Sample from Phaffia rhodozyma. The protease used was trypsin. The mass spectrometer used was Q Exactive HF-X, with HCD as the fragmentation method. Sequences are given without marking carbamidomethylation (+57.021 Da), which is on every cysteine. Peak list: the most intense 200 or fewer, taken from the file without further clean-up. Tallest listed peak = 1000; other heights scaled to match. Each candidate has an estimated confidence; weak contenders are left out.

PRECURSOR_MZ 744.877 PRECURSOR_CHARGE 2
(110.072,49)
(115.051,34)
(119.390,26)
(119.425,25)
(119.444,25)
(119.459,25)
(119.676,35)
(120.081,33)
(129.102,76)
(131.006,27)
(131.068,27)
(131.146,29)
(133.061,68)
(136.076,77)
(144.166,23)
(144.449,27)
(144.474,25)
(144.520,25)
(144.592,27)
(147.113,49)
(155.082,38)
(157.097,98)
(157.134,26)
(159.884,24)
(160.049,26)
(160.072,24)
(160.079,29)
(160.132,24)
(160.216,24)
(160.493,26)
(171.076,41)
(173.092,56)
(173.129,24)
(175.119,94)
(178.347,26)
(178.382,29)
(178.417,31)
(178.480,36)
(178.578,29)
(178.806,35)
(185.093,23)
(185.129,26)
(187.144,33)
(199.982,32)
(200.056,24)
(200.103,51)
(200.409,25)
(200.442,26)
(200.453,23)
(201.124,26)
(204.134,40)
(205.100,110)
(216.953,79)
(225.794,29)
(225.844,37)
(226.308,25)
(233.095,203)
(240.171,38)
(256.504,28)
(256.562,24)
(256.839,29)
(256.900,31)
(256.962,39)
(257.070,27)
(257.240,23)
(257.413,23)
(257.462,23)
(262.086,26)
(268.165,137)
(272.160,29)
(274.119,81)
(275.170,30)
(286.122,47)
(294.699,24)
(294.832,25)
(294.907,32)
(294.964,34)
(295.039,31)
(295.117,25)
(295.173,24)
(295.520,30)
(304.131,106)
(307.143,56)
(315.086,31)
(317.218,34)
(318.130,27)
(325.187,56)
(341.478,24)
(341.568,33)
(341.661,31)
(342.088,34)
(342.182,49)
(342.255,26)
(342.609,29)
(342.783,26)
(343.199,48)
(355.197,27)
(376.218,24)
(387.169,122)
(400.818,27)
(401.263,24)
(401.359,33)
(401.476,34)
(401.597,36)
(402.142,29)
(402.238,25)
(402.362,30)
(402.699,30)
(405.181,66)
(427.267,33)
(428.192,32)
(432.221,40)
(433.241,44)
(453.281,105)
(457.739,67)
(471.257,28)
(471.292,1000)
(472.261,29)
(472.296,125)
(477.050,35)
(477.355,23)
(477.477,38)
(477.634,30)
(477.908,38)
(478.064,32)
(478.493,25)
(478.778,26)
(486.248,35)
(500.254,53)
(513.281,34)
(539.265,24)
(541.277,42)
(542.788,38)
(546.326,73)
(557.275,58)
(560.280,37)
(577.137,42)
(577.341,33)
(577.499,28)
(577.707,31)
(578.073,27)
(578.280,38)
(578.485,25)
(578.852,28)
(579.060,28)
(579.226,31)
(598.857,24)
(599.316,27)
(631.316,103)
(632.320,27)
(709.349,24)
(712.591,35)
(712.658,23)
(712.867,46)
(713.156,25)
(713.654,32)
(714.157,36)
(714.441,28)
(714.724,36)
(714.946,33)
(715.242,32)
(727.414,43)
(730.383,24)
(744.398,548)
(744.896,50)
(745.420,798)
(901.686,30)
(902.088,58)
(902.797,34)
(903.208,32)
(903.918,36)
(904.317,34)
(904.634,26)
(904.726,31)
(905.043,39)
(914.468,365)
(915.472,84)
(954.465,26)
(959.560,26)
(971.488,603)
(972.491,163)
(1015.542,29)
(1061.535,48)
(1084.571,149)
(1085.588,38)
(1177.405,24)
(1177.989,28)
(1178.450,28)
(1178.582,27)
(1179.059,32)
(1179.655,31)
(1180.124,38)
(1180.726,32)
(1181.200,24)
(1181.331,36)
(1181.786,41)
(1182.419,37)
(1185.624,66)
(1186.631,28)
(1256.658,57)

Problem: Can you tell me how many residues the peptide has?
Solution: Number of residues: 14.

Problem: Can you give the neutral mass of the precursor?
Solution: (m/z − 1.00728) × 2 = 1487.739 Da.

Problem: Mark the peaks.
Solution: y1 (175.119); y3 (432.221); y4 (560.280); y5 (631.316); y6 (730.383); y8 (914.468); y8^2 (457.739); y9 (971.488); y9^2 (486.248); y10 (1084.571); y10^2 (542.788); y11 (1185.624); y12 (1256.658); b2 (233.095); b3 (304.131); b4 (405.181); y9-NH3 (954.465); b3-H2O (286.122); b4-H2O (387.169); b5-H2O (500.254); b6-H2O (557.275); a2 (205.100); int LGP (268.165); int TLG (272.160); int ATLG (343.199); int LGPS (355.197); y5 isotope (632.320); y8 isotope (915.472); y9 isotope (972.491); y11 isotope (1186.631)

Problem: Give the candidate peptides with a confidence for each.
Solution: TMATLGPSVAQQER
Chance of being right: 99%